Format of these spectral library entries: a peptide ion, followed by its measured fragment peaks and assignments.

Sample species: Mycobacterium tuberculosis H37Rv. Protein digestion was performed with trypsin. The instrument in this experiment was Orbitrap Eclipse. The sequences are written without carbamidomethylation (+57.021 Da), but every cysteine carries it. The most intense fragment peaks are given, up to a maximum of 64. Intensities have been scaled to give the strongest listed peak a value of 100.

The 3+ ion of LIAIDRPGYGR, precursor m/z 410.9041
502.767|100% <y9++>
353.193|34% <y6++>
549.278|33% <y5>
199.180|33% <a2>
187.144|31%
157.133|23% <int. IA-CO>
803.379|21% <y7-NH3>
559.309|19% <y10++>
175.119|13% <y1>
607.276|9%
467.248|8% <y8++>
551.258|7%
120.080|7%
129.102|7%
344.680|6% <y6-NH3++>
688.348|6% <y6-NH3>
760.369|6%
294.181|6%
136.076|6% <imm(Y)>
185.164|6%
147.113|6%
181.668|5%
185.128|5% <int. IA>
848.431|5%
721.375|5%
275.144|5% <y5++>
158.092|5% <y1-NH3>
300.112|5%
119.049|4%
606.301|4%
456.260|4% <int. AIDR>
609.325|4%
227.176|4% <b2>
273.024|4%
115.086|4%
532.253|4% <y5-NH3>
255.110|4%
452.222|4% <y4>
830.410|4%
110.071|3%
773.390|3%
664.320|3%
314.099|3%
605.305|3%
130.086|3%
590.241|3%
143.118|3%
215.114|3% <y2-NH3>
226.120|3%
661.361|3%
218.149|3%
485.246|3%
916.456|3% <y8-NH3>
201.122|3%
142.123|2%
230.000|2%
215.138|2%
276.170|2%
232.139|2% <y2>
170.060|2%
159.092|2%
112.087|2% <imm(R-NH3)>
369.120|2%
222.328|2%
How sure: 99%

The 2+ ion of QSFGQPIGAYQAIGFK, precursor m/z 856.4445
1164.641|100% <y11>
954.506|44% <y9>
120.081|30% <imm(F)>
351.204|23% <y3>
530.238|18% <b5-H2O>
420.190|18% <b4>
847.943|17% <parent-H2O++ 13C>
403.164|16% <b4-NH3>
701.364|16%
826.449|15% <y7>
333.157|14% <int. FGQ>
363.167|14% <b3>
216.098|13% <b2>
847.440|12% <parent-H2O++>
535.325|12% <y5>
531.229|11%
198.087|11% <b2-H2O>
437.216|11%
814.448|11%
345.157|10% <b3-H2O>
464.288|10% <y4>
183.149|9%
663.385|8% <y6>
346.142|8% <b3-NH3>
548.248|8% <b5>
1067.584|8% <y10>
419.205|8%
630.326|8% <int. PIGAYQ>
1350.723|8% <y13 13C>
328.130|7%
402.179|7% <b4-H2O>
339.204|7% <int. QPI>
222.124|7%
1349.725|7% <y13>
502.255|7%
207.113|7% <int. SF-CO>
300.135|6%
147.113|6% <y1>
582.827|6% <y11++>
897.484|6% <y8>
187.144|6%
205.098|5% <int. FG>
491.228|5%
171.077|5%
186.087|5% <int. GQ>
604.311|5%
235.108|4% <int. SF>
1275.678|4% <y12-NH3>
188.103|4% <a2>
1018.531|4%
1147.616|4% <y11-NH3>
292.130|4% <int. YQ>
646.361|4% <y6-NH3>
294.182|4% <y2>
450.235|4%
637.852|4%
129.102|3% <y1-H2O>
871.469|3%
1230.585|3% <b12-H2O>
170.092|3%
1497.797|3%
129.401|3%
811.399|3%
199.071|3% <b2-NH3>
How sure: 99%

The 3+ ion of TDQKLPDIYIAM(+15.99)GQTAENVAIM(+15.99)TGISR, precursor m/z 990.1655
149.060|100%
864.461|85% <y8>
586.321|54% <b5>
1044.532|53%
680.339|48% <y6>
800.462|46% <y8-CH4SO>
181.666|45%
121.028|43%
1206.614|38% <y11>
1074.545|35% <b9>
793.420|32% <y7>
911.492|30% <b8>
1187.621|29% <b10>
1077.571|28% <y10>
1213.643|27%
1142.609|27% <y11-CH4SO>
1277.640|27% <y12>
963.519|24% <y9>
1013.582|23%
616.344|22% <y6-CH4SO>
568.313|22% <b5-H2O>
1378.716|20% <y13>
318.129|20%
133.065|20%
129.102|19%
533.309|19% <y5>
262.152|18% <y2>
1233.645|17%
1234.131|17%
489.238|16% <int. PDIY>
175.120|16% <y1>
538.286|15%
326.172|15% <int. LPD>
729.419|14%
227.175|14%
522.769|13%
213.088|13% <int. PD>
219.079|13% <int. AM(+15.99)>
741.368|13%
345.144|12% <b3>
333.214|12%
372.186|12% <int. DQK>
602.317|11% <int. PDIYI>
185.092|11% <int. PD-CO>
213.345|10%
296.252|10%
182.224|10%
138.054|10%
196.868|10%
613.646|9%
136.076|9% <imm(Y)>
166.161|8%
130.086|8%
172.280|7%
115.607|6%
How sure: 99%

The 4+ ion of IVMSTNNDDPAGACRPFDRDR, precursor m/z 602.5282
185.165|100% <a2>
700.337|91% <y12-H2O++>
709.342|70% <y12++>
175.119|57% <y1>
473.231|55% <y12+++>
691.332|48%
213.160|42% <b2>
758.348|20% <y13-NH3++>
622.286|19%
688.639|19% <y18+++>
683.303|18%
972.433|15% <b18-H2O++>
757.849|15% <y13-H2O++>
223.628|15% <y3++>
679.327|15%
766.855|15% <y13++>
653.953|15%
732.318|14% <y19+++>
467.559|14%
929.902|13% <y16-NH3++>
872.882|12% <y15-NH3++>
682.963|12%
659.626|12% <y17+++>
616.790|11% <y10-NH3++>
616.293|11% <y10-H2O++>
726.642|11%
203.122|10%
1023.943|10% <y18-NH3++>
155.118|10%
191.085|10% <int. MS-CO>
428.238|10% <y3-H2O>
302.118|9%
1243.557|9%
620.272|9%
749.343|9%
467.228|8%
815.366|8% <y14-H2O++>
625.944|8% <y16+++>
872.386|8% <y15-H2O++>
588.266|8%
676.960|8%
670.319|8%
219.080|8% <int. MS>
511.572|7% <y13+++>
651.810|7% <y11-H2O++>
748.847|7%
625.298|7% <y10++>
881.391|7% <y15++>
146.063|7%
660.816|7% <y11++>
1014.934|7%
938.408|6% <y16++>
654.834|6%
216.098|6% <int. TN>
688.332|6%
929.405|6% <y16-H2O++>
682.819|6%
824.368|6% <y14++>
642.807|6%
201.070|6% <int. MS-H2O>
446.247|6% <y3>
921.397|6%
1011.418|6%
778.267|5%
How sure: 99%

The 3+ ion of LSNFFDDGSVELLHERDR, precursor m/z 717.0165
844.407|100% <y14++>
655.845|54% <y11++>
770.873|52% <y13++>
713.360|38% <y12++>
917.941|37% <y15++>
974.960|32% <y16++>
1018.482|30% <y17++>
1009.968|15% <y17-NH3++>
234.124|14% <int. NF-CO>
175.119|14% <y1>
120.081|13% <imm(F)>
356.182|12%
974.528|10%
272.172|10%
173.128|9% <a2>
966.447|9% <y16-NH3++>
942.542|9%
1023.961|8%
434.240|8% <a4>
1019.499|8%
941.544|8%
315.166|8% <b3>
201.123|7% <b2>
835.402|7% <y14-H2O++>
248.161|7%
814.483|7%
202.082|6% <int. SN>
704.850|6% <y12-NH3++>
181.666|6%
922.927|6%
297.156|6% <b3-H2O>
469.763|6% <y7++>
686.421|6%
1133.579|6%
885.527|5%
884.524|5%
647.336|4% <y11-NH3++>
1009.468|4% <y17-H2O++>
1088.608|4%
462.238|4% <b4>
761.871|4% <y13-H2O++>
909.450|4%
1000.970|4%
344.145|4%
285.143|4%
699.400|4%
639.284|4%
583.812|4%
274.180|4%
895.408|3%
704.360|3% <y12-H2O++>
1020.523|3%
1015.457|3%
695.701|3%
262.119|3% <int. NF>
975.197|3%
646.838|3% <y11-H2O++>
571.396|3%
653.973|3%
570.313|3%
957.933|3%
349.150|3% <int. SNF>
136.076|3%
627.835|3%
How sure: 99%